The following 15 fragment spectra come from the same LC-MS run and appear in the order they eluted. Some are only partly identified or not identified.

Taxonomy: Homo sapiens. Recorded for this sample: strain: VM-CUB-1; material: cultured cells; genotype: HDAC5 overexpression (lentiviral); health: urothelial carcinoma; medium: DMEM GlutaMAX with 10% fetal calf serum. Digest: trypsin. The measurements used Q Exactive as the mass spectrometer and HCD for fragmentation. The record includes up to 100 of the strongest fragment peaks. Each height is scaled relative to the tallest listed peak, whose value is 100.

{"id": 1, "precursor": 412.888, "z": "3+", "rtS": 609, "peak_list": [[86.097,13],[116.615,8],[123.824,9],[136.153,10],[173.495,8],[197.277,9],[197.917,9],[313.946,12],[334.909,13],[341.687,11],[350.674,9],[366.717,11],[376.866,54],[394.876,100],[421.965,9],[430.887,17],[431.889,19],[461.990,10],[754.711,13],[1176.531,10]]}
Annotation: 86.097 -> L/I immonium
Peptide matches:
  ELEQSLLFEK selected as M+1	45%
  something else	55%

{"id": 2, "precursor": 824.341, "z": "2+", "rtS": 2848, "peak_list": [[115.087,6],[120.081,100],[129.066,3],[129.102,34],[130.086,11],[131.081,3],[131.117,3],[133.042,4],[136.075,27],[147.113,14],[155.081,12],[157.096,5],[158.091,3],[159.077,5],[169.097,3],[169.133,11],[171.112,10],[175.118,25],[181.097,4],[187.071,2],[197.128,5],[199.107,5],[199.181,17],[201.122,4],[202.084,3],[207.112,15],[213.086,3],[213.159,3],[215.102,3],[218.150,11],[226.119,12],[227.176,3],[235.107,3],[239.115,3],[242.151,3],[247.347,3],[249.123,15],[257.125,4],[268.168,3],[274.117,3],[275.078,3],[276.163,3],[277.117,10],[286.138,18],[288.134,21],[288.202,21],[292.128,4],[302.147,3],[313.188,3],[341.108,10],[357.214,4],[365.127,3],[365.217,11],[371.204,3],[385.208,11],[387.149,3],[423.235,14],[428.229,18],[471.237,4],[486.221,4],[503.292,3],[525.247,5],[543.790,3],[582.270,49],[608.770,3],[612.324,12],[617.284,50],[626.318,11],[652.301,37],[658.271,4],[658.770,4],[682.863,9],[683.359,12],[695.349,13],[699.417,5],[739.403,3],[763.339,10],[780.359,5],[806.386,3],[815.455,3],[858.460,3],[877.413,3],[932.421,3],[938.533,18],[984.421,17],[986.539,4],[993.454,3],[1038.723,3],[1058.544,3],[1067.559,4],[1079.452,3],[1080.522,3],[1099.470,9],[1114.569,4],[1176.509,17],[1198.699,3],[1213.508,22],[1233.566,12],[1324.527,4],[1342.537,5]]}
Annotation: 147.113 -> y1 +K, 218.150 -> y2 +A, 365.217 -> y3 +F, 525.247 -> y4 +C(+57.02), 582.270 -> y5 +G, 695.349 -> y6 +I, 984.421 -> y8 +C(+57.02)E, 1099.470 -> y9 +N(+0.98), 1213.508 -> y10 +N, 1342.537 -> y11 +E, 159.077 -> b2 +AS, 129.102 -> y1-H2O, 130.086 -> y1-NH3, 201.122 -> y2-NH3, 806.386 -> y7-H2O, 1324.527 -> y11-H2O, 288.134 -> b3-H2O, 131.081 -> a2, 365.127 -> internal GC(+57.02)F, 120.081 -> F immonium, 133.042 -> C(cam) immonium
Peptide matches:
  ASFENN(+0.98)C(+57.02)EIGC(+57.02)FAK	90%
  ASFEN(+0.98)NC(+57.02)EIGC(+57.02)FAK	5%
Modified residues: deamidation on N6, carbamidomethylation on C7 and carbamidomethylation on C11
Elemental formula: C69H102N18O25S2
Matched intensity: 36%
Protein: Eukaryotic translation initiation factor 6 (EIF6, P56537)

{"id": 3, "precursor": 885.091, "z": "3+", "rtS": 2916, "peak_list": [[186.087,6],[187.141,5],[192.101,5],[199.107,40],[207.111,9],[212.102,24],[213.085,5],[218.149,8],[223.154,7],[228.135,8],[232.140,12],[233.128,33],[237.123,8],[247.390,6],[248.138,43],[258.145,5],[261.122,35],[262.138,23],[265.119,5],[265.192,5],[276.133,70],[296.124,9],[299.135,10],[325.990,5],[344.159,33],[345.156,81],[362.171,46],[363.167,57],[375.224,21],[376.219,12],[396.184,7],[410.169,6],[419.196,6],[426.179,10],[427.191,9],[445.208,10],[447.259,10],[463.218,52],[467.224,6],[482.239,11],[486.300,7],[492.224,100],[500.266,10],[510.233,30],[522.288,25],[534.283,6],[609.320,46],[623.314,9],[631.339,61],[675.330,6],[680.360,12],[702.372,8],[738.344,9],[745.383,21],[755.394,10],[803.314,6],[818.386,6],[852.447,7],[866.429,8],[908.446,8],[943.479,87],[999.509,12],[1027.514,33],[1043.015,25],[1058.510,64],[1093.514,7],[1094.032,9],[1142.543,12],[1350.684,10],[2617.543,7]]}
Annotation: 262.138 -> y2 +DK, 702.372 -> y6, 1027.514 -> y9 +PLD, 943.479 -> y17^2+, 492.224 -> b4
Peptide matches:
  M(+15.99)STRNC(+57.02)QGMDSVIKPLDTIPEDK selected as M+2	15%
  SGGSTTSQSPLLETC(+57.02)VPDRGREYR	10%
  MSTRNC(+57.02)QGM(+15.99)DSVIKPLDTIPEDK selected as M+2	5%
  something else	70%

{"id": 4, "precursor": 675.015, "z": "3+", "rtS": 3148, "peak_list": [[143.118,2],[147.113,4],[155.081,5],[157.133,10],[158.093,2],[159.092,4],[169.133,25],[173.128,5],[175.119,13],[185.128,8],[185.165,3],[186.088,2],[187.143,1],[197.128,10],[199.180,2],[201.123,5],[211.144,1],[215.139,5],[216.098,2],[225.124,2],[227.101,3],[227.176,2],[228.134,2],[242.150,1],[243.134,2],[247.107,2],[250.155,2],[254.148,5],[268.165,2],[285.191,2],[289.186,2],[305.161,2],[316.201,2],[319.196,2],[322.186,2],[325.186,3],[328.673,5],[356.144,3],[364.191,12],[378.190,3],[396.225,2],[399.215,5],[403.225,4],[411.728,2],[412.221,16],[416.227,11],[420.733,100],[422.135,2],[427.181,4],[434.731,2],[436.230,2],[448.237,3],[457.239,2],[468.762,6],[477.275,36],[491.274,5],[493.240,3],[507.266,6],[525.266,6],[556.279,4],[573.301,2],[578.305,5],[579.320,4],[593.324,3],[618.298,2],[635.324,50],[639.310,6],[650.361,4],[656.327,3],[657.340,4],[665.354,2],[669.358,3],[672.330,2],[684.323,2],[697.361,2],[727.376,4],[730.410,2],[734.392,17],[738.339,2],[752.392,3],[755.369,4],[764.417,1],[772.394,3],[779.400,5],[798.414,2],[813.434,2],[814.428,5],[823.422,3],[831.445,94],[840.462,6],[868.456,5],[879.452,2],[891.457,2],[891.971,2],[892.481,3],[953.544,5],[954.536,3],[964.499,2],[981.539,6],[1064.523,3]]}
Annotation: 175.119 -> y1 +R, 322.186 -> y2 +F, 798.414 -> y12^2+, 891.457 -> y14^2+ +DA, 242.150 -> b2 +QL, 556.279 -> b5 +DAQ, 684.323 -> b6 +Q, 734.392 -> b12^2+, 158.093 -> y1-NH3, 305.161 -> y2-NH3, 823.422 -> y6-H2O, 225.124 -> b2-NH3
Peptide matches:
  QLDAQQTQLRID(+57.02)SFFR	35%
  something else	65%

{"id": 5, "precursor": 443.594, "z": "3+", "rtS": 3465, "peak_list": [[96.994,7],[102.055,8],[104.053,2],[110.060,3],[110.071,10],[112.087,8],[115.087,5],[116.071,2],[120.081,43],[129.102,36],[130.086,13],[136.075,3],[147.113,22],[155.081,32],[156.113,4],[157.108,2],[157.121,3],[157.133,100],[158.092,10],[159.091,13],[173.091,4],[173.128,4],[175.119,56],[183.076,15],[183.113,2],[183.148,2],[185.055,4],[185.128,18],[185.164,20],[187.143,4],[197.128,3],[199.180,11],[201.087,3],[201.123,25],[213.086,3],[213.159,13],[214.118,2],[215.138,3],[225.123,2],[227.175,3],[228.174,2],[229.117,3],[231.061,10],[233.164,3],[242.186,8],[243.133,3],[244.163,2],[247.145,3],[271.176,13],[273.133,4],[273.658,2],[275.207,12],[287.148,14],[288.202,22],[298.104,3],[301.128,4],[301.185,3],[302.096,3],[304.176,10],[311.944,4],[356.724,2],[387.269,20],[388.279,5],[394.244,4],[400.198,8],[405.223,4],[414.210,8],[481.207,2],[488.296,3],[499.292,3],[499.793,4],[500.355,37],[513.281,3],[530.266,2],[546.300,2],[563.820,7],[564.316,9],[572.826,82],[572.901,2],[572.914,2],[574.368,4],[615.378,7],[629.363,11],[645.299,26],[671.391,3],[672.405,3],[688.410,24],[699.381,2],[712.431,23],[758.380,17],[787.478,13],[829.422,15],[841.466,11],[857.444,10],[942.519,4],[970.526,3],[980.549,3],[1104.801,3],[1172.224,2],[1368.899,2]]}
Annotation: 175.119 -> y1 +R, 288.202 -> y2 +L, 387.269 -> y3 +V, 500.355 -> y4 +L, 615.378 -> y5 +D, 712.431 -> y6 +P, 356.724 -> y6^2+, 841.466 -> y7 +Q(+0.98), 499.292 -> y8^2+ +R, 572.826 -> y9^2+ +F, 629.363 -> y10^2+ +L, 185.128 -> b2 +AL, 488.296 -> b4 +FR, 829.422 -> b7 +Q(+0.98)PD, 942.519 -> b8 +L, 157.108 -> y1-H2O, 158.092 -> y1-NH3, 271.176 -> y2-NH3, 980.549 -> y8-NH3, 563.820 -> y9-H2O^2+, 564.316 -> y9-NH3^2+, 157.133 -> a2, 185.164 -> internal LV-CO, 201.123 -> internal DL-CO, 213.086 -> internal PD, 213.159 -> internal LV, 229.117 -> internal DL, 304.176 -> internal FR, 546.300 -> internal LFRQ(+0.98), 112.087 -> R-NH3 immonium, 120.081 -> F immonium
Peptide matches:
  ALFRQ(+0.98)PDLVLR	99%
Modified residues: deamidation on Q5
Elemental formula: C61H101N17O16
Matched intensity: 56%
Protein: Gem-associated protein 4 (GEMIN4, P57678)

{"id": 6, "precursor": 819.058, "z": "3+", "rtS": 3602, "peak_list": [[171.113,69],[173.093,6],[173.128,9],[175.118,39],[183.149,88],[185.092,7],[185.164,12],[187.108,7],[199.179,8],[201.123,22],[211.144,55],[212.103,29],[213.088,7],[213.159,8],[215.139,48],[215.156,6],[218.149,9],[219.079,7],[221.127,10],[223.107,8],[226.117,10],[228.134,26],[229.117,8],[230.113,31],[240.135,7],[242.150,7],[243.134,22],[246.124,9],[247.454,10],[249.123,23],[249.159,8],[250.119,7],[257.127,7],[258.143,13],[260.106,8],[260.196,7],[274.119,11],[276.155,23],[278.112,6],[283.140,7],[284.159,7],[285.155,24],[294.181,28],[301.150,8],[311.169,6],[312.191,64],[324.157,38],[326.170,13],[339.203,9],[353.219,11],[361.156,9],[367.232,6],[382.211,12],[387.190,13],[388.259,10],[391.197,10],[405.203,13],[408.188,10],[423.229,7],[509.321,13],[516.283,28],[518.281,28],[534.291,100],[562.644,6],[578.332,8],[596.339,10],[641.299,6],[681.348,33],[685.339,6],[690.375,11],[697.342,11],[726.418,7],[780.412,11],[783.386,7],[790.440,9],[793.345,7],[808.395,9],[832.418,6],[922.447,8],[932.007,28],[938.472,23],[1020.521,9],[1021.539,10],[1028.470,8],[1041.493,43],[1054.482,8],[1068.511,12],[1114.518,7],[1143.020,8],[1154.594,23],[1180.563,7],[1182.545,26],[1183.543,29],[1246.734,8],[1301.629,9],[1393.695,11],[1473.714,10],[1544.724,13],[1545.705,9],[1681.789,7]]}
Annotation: 276.155 -> y2 +EK, 405.203 -> y3 +E, 518.281 -> y4 +L, 681.348 -> y5 +Y, 780.412 -> y6 +V, 1041.493 -> y8 +C(+57.02)T, 1154.594 -> y9 +I, 1301.629 -> y10 +F, 1473.714 -> y12 +GD, 1544.724 -> y13 +A, 1681.789 -> y14 +H, 1028.470 -> y18^2+, 1114.518 -> y20^2+ +TA, 1143.020 -> y21^2+ +G, 171.113 -> b2 +VA, 228.134 -> b3 +G, 258.143 -> y2-H2O, 387.190 -> y3-H2O, 311.169 -> b4-H2O, 382.211 -> b5-H2O, 212.103 -> internal AGT-H2O, 230.113 -> internal AGT, 301.150 -> internal AGTA, 361.156 -> internal C(+57.02)TV
Peptide matches:
  VAGTASGTQ(+0.98)HAGDFIC(+57.02)TVYLEEK	85%
  VAGTASGTQHAGDFIC(+57.02)TVYLEEK selected as M+1	10%
Modified residues: deamidation on Q9 and carbamidomethylation on C16
Elemental formula: C106H163N27O38S
Matched intensity: 28%
Protein: Arf-GAP with Rho-GAP domain, ANK repeat and PH domain-containing protein 1 (ARAP1, Q96P48)

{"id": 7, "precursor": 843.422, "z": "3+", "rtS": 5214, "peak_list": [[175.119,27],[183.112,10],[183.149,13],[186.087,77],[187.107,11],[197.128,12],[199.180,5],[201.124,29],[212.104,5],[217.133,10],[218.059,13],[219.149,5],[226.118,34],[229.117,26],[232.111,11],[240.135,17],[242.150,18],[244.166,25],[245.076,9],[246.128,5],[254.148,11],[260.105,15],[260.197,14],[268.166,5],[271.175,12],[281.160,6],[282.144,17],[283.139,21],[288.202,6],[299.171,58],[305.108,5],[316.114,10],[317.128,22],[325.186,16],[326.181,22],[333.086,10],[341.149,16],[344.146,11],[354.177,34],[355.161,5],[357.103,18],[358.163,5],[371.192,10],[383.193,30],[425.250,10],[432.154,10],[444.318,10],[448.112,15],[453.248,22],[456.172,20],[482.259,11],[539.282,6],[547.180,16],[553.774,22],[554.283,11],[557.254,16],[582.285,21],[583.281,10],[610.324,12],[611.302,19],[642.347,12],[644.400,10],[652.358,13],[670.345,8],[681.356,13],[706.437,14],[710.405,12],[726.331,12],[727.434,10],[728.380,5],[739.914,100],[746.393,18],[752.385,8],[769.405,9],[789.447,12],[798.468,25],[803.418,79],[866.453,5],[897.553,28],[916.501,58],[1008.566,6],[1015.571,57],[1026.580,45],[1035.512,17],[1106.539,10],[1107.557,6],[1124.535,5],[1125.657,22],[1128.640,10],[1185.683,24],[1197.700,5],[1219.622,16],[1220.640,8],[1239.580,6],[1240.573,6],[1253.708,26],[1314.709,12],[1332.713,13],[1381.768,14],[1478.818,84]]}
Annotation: 175.119 -> y1 +R, 1035.512 -> y18^2+, 344.146 -> b3 +DDI, 355.161 -> b6^2+ +LHD, 1239.580 -> b11, 1240.573 -> b11 M+1
Peptide matches:
  DDILHDTSLTQKDQGQGLEEKR selected as M+2	50%
  something else	50%

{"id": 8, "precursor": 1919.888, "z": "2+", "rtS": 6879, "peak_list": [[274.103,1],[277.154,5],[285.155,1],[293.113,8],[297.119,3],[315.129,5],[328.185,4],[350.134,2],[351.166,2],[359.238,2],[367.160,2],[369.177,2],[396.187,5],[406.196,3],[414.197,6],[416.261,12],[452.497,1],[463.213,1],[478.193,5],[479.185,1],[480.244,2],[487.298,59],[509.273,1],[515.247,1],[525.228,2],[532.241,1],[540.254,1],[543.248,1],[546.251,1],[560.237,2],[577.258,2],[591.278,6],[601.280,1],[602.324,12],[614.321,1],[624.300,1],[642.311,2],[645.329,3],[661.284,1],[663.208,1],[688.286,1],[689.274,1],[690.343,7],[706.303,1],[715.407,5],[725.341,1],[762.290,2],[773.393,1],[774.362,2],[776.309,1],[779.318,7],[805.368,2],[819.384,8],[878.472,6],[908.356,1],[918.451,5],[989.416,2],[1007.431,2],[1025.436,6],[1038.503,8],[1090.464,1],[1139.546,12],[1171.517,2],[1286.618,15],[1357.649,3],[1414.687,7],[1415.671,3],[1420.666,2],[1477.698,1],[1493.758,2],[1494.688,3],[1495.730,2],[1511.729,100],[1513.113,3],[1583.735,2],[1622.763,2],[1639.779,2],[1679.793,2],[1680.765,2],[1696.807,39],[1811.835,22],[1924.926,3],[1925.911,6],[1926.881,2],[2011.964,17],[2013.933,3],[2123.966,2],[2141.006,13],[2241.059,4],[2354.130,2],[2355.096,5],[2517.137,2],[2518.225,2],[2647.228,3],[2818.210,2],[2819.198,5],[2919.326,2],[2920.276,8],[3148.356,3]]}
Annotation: 359.238 -> y3 +LAR, 416.261 -> y4 +G, 487.298 -> y5 +A, 602.324 -> y6 +D, 715.407 -> y7 +L, 878.472 -> y8 +Y, 1038.503 -> y9 +C(+57.02), 1139.546 -> y10 +T, 1286.618 -> y11 +F, 1357.649 -> y12 +A, 1414.687 -> y13 +G, 1511.729 -> y14 +P, 1639.779 -> y15 +Q, 1696.807 -> y16 +G, 1811.835 -> y17 +D, 1924.926 -> y18 +I, 2011.964 -> y19 +S, 2141.006 -> y20 +E, 2355.096 -> y22 +N(+0.98)V, 2647.228 -> y24 +EY, 2819.198 -> y26 +GD, 2920.276 -> y27 +T, 3148.356 -> y29 +EV, 277.154 -> b2 +IY, 406.196 -> b3 +E, 463.213 -> b4 +G, 591.278 -> b5 +Q, 690.343 -> b6 +V, 819.384 -> b7 +E, 918.451 -> b8 +V, 1494.688 -> y14-NH3, 1622.763 -> y15-NH3, 1679.793 -> y16-NH3, 274.103 -> internal TGD, 285.155 -> internal GQV, 293.113 -> internal YE, 297.119 -> internal EGQ-H2O, 315.129 -> internal EGQ, 328.185 -> internal VEV, 350.134 -> internal YEG, 414.197 -> internal EGQV, 478.193 -> internal YEGQ
Peptide matches:
  IYEGQVEVTGDEYN(+0.98)VESIDGQPGAFTC(+57.02)YLDAGLAR selected as M+1	65%
  IYEGQVEVTGDEYNVESIDGQPGAFTC(+57.02)YLDAGLAR selected as M+2	25%
Protein: Large ribosomal subunit protein uL18 (RPL5, P46777)

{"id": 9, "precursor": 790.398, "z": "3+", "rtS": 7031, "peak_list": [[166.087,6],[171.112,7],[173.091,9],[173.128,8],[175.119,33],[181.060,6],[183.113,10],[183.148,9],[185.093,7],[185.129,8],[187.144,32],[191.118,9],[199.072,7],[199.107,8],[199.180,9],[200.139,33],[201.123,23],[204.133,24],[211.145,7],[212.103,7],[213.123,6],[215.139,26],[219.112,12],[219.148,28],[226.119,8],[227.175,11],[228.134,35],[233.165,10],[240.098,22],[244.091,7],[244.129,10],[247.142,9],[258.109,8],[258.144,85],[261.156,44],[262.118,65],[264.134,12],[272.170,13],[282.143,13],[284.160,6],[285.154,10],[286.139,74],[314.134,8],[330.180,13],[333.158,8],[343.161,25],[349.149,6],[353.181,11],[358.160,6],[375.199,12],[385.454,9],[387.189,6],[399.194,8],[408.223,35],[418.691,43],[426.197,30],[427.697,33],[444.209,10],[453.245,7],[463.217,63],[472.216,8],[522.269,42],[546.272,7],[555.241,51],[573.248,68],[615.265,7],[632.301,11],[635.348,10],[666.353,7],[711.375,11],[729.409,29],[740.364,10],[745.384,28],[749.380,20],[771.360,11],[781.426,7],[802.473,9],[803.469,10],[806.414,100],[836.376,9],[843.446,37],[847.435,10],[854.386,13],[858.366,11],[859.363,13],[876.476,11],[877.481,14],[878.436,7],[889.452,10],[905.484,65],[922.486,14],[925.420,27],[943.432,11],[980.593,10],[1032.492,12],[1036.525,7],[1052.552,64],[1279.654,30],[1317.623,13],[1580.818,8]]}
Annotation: 261.156 -> y2 +NK, 408.223 -> y3 +F, 522.269 -> y4 +N, 635.348 -> y5 +L, 749.380 -> y6 +N, 375.199 -> y6^2+, 806.414 -> y7 +G, 905.484 -> y8 +V, 453.245 -> y8^2+, 1052.552 -> y9 +F, 286.139 -> b2 +(+57.02)-VE, 343.161 -> b3 +G, 444.209 -> b4 +T, 573.248 -> b5 +E, 771.360 -> b7 +PT, 943.432 -> b9 +TA, 1317.623 -> b12 +FNL, 244.129 -> y2-NH3, 1580.818 -> y14-H2O, 426.197 -> b4-H2O, 555.241 -> b5-H2O, 854.386 -> b8-H2O, 925.420 -> b9-H2O, 258.144 -> a2, 171.112 -> internal PT-CO, 173.091 -> internal TA, 191.118 -> internal AF-CO, 199.107 -> internal PT, 200.139 -> internal NL-CO, 219.112 -> internal AF, 219.148 -> internal FV-CO, 228.134 -> internal NL, 247.142 -> internal FV, 262.118 -> internal FN, 285.154 -> internal GNL, 333.158 -> internal AFN, 632.301 -> internal PTTAFN
Peptide matches:
  (+57.02)-VEGTEPTTAFNLFVGNLNFNK	70%
  something else	30%

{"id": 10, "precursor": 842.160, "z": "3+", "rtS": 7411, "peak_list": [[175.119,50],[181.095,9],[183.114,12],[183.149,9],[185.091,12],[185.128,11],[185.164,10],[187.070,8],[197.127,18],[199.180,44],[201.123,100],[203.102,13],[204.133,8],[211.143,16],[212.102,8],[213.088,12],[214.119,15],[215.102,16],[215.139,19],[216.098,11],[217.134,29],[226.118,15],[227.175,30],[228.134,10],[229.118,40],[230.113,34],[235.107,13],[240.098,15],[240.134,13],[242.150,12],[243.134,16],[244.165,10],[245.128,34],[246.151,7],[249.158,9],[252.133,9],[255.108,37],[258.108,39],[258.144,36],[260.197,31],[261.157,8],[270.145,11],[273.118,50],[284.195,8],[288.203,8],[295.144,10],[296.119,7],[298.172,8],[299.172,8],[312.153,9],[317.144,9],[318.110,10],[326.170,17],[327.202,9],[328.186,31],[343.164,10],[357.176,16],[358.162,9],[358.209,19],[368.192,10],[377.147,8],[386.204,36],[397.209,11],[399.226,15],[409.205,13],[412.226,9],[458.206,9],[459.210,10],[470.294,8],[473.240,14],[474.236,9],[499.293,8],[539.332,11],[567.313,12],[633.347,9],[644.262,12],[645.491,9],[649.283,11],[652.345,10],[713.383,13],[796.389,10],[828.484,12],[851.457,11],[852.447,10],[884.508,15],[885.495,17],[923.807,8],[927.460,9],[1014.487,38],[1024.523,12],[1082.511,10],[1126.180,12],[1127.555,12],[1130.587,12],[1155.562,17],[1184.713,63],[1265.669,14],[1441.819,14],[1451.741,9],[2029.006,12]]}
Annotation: 260.197 -> y2 +IK, 1184.713 -> y11, 1441.819 -> y13 +EK, 884.508 -> y16^2+ +VNL, 1126.180 -> y21^2+, 273.118 -> b3 +GSQ, 386.204 -> b4 +I, 499.293 -> b5 +I, 255.108 -> b3-H2O, 368.192 -> b4-H2O, 245.128 -> a3, 358.209 -> a4
Peptide matches:
  GSQIISGIVNLEKPVIC(+57.02)SLAAIIK selected as M+1	55%
  something else	45%

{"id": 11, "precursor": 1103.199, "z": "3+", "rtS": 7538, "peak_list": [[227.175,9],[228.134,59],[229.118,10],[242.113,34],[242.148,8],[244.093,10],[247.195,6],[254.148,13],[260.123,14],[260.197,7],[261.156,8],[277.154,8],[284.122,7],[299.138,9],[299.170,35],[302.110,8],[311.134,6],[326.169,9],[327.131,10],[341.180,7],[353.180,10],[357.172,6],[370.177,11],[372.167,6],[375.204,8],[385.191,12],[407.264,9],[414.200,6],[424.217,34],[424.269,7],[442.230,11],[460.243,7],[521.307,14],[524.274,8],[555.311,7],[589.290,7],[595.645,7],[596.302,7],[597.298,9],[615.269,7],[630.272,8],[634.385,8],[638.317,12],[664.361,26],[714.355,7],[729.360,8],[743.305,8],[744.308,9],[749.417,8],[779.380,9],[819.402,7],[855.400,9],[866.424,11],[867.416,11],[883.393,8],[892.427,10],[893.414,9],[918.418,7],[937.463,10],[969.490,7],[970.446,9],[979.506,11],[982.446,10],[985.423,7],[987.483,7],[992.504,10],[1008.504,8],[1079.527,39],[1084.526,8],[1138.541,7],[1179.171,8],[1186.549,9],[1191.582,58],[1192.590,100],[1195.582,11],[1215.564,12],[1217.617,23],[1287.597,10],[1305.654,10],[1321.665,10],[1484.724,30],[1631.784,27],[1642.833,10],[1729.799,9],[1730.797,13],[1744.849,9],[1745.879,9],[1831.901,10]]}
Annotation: 260.197 -> y2 +LK, 407.264 -> y3 +F, 664.361 -> y5 +QE, 979.506 -> y8 +SID, 228.134 -> b2 +IN, 299.170 -> b3 +A, 1287.597 -> y20-H2O^2+
Peptide matches:
  INAWDLYYYMTQTEELKYSIDQEFLK selected as M+3	75%
  INAWDLYYYMTQ(+0.98)TEELKYSIDQEFLK selected as M+2	15%
Protein: Neurolysin, mitochondrial (NLN, Q9BYT8)

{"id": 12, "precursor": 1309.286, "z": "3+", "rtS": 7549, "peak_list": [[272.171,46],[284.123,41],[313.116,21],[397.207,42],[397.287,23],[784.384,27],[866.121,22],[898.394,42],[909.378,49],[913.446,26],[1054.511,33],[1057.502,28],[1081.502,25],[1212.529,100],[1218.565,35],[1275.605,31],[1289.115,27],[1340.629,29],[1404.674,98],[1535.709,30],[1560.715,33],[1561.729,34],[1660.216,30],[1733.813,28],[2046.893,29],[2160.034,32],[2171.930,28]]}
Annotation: 272.171 -> y2 +PR, 909.378 -> y7, 1212.529 -> y10 +GFV, 1340.629 -> y11 +K, 1560.715 -> y13 +GY, 2046.893 -> y17, 2160.034 -> y18 +L, 1404.674 -> y23^2+, 1535.709 -> y25^2+ +N(+0.98)F, 1733.813 -> y29^2+, 284.123 -> b3 +GEP, 397.207 -> internal PGEL, 1561.729 -> y13 M+1
Peptide matches:
  GEPSSPGELN(+0.98)FPYLFQLLEDEGYKGFVGC(+57.02)EYQPR selected as M+2	70%
  GEPSSPGELNFPYLFQLLEDEGYKGFVGC(+57.02)EYQPR selected as M+3	15%
  something else	15%
Protein: Putative hydroxypyruvate isomerase (HYI, Q5T013)

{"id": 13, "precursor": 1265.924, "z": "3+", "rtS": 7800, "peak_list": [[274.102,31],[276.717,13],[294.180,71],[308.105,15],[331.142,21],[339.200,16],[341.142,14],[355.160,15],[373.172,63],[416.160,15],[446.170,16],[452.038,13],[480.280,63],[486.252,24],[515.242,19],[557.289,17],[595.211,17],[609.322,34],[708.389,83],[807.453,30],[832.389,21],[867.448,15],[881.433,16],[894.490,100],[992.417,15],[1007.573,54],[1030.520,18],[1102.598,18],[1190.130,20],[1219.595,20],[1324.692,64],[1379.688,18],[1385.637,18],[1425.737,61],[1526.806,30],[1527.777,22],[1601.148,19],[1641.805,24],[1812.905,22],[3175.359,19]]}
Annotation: 294.180 -> y2 +FK, 480.280 -> y4 +SV, 609.322 -> y5 +E, 708.389 -> y6 +V, 807.453 -> y7 +V, 894.490 -> y8 +S, 1007.573 -> y9 +L, 1324.692 -> y12 +STE, 1425.737 -> y13 +T, 1641.805 -> y15 +DT, 274.102 -> b3 +GSE, 373.172 -> b4 +V, 486.252 -> b5 +I, 557.289 -> b6 +A, 832.389 -> b9 +AGM(+15.99), 1030.520 -> b11 +VV, 355.160 -> b4-H2O, 867.448 -> b10-CH4SO, 308.105 -> internal FC(+57.02), 331.142 -> internal C(+57.02)GL, 446.170 -> internal C(+57.02)GLD
Peptide matches:
  GSEVIAAGM(+15.99)VVNDWC(+57.02)AFC(+57.02)GLDTTSTELSVVESVFK selected as M+1	95%
Modified residues: oxidation on M9, carbamidomethylation on C15 and carbamidomethylation on C18
Elemental formula: C164H256N40O57S3
Matched intensity: 71%
Protein: Eukaryotic translation initiation factor 6 (EIF6, P56537)

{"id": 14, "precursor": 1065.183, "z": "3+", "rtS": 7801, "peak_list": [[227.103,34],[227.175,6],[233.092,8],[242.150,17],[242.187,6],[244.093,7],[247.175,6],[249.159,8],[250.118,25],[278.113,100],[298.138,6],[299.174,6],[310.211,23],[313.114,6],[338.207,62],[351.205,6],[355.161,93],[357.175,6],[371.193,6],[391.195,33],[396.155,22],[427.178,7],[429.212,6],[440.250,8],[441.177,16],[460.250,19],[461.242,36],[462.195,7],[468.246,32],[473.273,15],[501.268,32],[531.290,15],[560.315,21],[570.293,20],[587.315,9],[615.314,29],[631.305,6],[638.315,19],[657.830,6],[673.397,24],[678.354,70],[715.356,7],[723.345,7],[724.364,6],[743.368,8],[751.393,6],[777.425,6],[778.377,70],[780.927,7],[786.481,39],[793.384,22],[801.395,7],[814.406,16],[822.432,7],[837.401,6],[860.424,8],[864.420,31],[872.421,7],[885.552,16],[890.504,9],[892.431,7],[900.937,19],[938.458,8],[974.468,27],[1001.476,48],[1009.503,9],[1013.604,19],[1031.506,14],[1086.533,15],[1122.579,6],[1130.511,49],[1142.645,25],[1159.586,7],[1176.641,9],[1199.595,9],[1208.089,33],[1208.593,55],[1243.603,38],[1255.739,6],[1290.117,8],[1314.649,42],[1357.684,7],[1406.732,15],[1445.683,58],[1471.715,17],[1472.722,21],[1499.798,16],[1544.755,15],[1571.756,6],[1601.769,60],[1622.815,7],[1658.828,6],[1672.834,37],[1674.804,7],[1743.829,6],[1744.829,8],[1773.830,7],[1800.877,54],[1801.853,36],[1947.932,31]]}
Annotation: nothing assigned
Peptide matches: no reliable match

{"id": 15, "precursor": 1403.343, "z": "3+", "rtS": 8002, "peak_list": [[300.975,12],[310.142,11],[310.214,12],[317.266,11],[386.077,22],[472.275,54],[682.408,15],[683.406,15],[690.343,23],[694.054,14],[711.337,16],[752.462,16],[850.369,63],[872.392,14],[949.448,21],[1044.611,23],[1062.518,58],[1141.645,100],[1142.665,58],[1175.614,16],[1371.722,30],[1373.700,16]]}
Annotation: 690.343 -> y7, 850.369 -> y8 +C(+57.02), 949.448 -> y9 +V, 1062.518 -> y10 +L, 1175.614 -> y11 +I, 1371.722 -> y13 +PV, 310.214 -> internal PVI
Peptide matches:
  GLQLTESTLSALEELVN(+0.98)VSC(+57.02)EEVDGC(+57.02)PVILVC(+57.02)GSQDVGK selected as M+2	35%
  GLQLTESTLSALEELVNVSC(+57.02)EEVDGC(+57.02)PVILVC(+57.02)GSQDVGK selected as M+3	10%
  GLQ(+0.98)LTESTLSALEELVNVSC(+57.02)EEVDGC(+57.02)PVILVC(+57.02)GSQDVGK selected as M+2	10%
  something else	45%